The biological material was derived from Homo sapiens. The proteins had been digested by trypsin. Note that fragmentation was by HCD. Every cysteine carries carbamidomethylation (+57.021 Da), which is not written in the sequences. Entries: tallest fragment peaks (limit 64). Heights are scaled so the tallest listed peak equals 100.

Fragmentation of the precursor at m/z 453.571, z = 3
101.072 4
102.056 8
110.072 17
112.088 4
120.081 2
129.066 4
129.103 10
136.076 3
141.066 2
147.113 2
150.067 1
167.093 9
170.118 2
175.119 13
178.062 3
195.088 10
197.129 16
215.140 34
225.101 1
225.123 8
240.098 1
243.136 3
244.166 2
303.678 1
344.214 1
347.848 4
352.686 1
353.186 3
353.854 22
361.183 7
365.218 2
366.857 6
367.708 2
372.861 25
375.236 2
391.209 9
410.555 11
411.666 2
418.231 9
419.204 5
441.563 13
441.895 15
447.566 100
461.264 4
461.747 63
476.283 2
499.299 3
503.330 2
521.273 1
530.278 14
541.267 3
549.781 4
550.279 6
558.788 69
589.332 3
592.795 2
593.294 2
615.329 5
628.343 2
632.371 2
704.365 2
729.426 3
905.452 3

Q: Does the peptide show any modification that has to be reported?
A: No, none.

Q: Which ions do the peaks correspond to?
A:
| m/z | ion |
|---|---|
| 175.119 | y1 |
| 303.678 | y4++ |
| 367.708 | y5++ |
| 418.231 | y6++ |
| 461.747 | y7++ |
| 530.278 | y8++ |
| 353.854 | y8+++ |
| 558.788 | y9++ |
| 372.861 | y9+++ |
| 615.329 | y10++ |
| 410.555 | y10+++ |
| 243.136 | b2 |
| 592.795 | b10++ |
| 461.264 | y3-NH3 |
| 905.452 | y7-NH3 |
| 521.273 | y8-H2O++ |
| 549.781 | y9-H2O++ |
| 550.279 | y9-NH3++ |
| 225.123 | b2-H2O |
| 419.204 | b4-H2O |
| 102.056 | a1 |
| 215.140 | a2 |
| 447.566 | prec-H2O+++ |
| 167.093 | internal GH-CO |
| 195.088 | internal GH |
| 225.101 | internal HS |
| 101.072 | immonium Q |
| 110.072 | immonium H |
| 112.088 | immonium R-NH3 |
| 120.081 | immonium F |
| 593.294 | b10++ iso1 |

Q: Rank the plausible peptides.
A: ELGHSTQQFRR
Confidence: 0.99